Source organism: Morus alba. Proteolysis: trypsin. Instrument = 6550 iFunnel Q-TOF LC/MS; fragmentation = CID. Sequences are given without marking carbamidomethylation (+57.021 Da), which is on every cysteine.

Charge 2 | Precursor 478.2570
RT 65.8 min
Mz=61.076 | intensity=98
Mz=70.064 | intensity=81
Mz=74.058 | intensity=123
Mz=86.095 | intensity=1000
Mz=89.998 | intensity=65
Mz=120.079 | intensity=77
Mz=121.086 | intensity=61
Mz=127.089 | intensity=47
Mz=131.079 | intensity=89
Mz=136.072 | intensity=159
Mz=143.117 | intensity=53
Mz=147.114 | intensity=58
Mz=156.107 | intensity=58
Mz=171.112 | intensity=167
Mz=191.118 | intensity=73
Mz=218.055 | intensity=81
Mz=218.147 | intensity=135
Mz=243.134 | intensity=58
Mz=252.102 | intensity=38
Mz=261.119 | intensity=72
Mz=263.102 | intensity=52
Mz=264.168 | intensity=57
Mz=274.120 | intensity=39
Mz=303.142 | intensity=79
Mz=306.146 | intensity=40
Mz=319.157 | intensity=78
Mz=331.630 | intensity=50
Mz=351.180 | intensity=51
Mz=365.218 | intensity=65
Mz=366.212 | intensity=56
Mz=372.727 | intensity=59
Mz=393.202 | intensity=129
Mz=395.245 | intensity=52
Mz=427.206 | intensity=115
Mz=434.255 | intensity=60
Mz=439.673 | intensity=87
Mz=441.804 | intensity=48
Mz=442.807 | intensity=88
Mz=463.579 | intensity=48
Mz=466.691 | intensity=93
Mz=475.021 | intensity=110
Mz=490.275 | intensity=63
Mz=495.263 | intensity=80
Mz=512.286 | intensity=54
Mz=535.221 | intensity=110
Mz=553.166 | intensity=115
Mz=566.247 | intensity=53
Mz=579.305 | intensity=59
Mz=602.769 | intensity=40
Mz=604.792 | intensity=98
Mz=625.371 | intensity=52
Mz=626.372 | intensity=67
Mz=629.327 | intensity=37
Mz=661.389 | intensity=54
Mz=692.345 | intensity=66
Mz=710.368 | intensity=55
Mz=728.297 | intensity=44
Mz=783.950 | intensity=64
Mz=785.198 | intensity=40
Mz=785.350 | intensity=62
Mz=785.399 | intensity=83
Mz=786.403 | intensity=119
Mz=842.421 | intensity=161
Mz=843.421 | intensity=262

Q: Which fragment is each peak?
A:
- 147.114: y1
- 218.147: y2
- 365.218: y3
- 512.286: y4
- 625.371: y5
- 785.399: y6
- 393.202: y6(2+)
- 842.421: y7
- 171.112: b2
- 495.263: y4-17
- 143.117: a2
- 86.095: imm. L/I
- 120.079: imm. F

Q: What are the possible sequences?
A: IGCLFFAK
Posterior probability: 99%

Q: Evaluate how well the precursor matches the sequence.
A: The m/z should be 478.2571 in theory, so the error is -0.3 ppm.